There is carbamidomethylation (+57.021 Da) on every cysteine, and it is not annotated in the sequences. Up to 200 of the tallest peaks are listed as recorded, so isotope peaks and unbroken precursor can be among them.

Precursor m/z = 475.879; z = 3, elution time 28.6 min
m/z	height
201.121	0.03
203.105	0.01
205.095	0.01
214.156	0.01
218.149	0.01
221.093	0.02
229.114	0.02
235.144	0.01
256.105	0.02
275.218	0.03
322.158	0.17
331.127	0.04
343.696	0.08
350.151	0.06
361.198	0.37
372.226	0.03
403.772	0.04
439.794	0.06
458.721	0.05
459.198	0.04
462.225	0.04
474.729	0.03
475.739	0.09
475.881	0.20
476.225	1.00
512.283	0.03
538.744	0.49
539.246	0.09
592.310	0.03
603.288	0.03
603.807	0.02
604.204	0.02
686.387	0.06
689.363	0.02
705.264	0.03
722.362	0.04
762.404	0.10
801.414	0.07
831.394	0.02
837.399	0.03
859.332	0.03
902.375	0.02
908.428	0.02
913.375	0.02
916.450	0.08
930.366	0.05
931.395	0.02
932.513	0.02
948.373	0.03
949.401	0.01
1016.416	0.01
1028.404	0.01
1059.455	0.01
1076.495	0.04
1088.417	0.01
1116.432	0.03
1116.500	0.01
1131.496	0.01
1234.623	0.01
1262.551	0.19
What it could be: {"YWCDDGRTPGAK": "99%"}
Elemental formula: C61H88N18O20S
Intensity explained: 40%
Bonds covered: 7 of 11
Observed mass: 1424.615 Da
Peak assignments: 201.121: y2-NH3, 218.149: y2, 322.158: a2, 343.696: y7++, 350.151: b2, 372.226: y4, 458.721: y9++, 475.881: precursor+++, 538.744: y10++, 539.246: y10++ iso1, 686.387: y7, 801.414: y8, 916.450: y9, 1059.455: y10-NH3, 1076.495: y10, 1262.551: y11

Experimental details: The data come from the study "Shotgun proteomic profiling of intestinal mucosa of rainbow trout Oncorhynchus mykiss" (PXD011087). Sampled organism(s): Oncorhynchus mykiss. The sample: material: posterior intestinal mucosa; treatment: Yersinia ruckeri biotype 1 (CSF007-82) bath exposure; time: 3 days post exposure; extract: FASP tryptic digest. The sample was digested using trypsin. The spectra were recorded on TripleTOF 5600.